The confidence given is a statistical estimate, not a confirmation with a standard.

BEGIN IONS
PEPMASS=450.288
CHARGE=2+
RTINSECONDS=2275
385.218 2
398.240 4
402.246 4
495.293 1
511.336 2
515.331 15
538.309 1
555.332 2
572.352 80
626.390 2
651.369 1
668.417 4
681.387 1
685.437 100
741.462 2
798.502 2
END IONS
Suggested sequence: TLIGLNIR
Certainty: 0.99
Lower-ranked matches: n/a
Chemical formula: C40H74N12O11 | Theoretical neutral mass: 898.5600 Da | Matched intensity: 94% | Bonds covered: 4 of 7 | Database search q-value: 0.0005 | Observed mass: 898.561 Da | Order taken from the database: T1-L2, N6-R8
Identified fragments: 402.246 (y3) | 515.331 (y4) | 572.352 (y5) | 685.437 (y6) | 385.218 (y3-NH3) | 555.332 (y5-NH3) | 668.417 (y6-NH3) | 398.240 (int IGLN)

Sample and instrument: Sample organism: Flavobacterium johnsoniae. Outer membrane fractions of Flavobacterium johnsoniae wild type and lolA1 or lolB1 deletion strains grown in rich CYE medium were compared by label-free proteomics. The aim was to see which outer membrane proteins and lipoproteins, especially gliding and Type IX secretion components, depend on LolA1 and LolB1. The digestion used trypsin. Spectra from timsTOF Pro.